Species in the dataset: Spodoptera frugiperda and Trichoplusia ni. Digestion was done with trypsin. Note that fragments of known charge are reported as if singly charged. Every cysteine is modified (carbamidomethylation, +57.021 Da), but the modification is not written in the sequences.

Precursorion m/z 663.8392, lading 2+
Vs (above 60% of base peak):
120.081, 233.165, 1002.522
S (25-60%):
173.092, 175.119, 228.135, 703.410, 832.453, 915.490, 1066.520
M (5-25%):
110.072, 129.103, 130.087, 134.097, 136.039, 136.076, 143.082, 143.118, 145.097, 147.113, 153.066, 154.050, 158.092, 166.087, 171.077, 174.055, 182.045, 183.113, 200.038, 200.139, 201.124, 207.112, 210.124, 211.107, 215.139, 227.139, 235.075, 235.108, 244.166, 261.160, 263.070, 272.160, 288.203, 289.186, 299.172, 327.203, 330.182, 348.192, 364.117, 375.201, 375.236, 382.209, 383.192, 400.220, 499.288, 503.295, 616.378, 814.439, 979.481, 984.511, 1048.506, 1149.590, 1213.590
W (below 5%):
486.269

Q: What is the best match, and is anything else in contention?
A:
  IFSM(ox)ESIQSLR - 0.99

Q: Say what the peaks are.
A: 1002.522 -> y9-CH4SO; 120.081 -> immonium F; 233.165 -> a2; 832.453 -> y7; 703.410 -> y6; 175.119 -> y1; 1066.520 -> y9; 915.490 -> y8-CH4SO; 503.295 -> y4; 261.160 -> b2; 616.378 -> y5; 235.075 -> internal SM(ox); 375.236 -> y3; 1149.590 -> y10-CH4SO; 979.481 -> y8; 814.439 -> y7-H2O; 364.117 -> internal SM(ox)E; 288.203 -> y2; 348.192 -> b3; 207.112 -> internal FS-CO; 158.092 -> y1-NH3; 330.182 -> b3-H2O; 201.124 -> internal SI; 1048.506 -> y9-H2O; 235.108 -> internal FS; 183.113 -> internal SI-H2O; 1213.590 -> y10; 486.269 -> y4-NH3

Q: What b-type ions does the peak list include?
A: b2 and b3.

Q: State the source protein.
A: Dipeptidyl peptidase 3 (LOC118282455, A0A9R0E2C0, Spodoptera frugiperda), residues 117 to 127 (not unique: other genes encoding it, 1).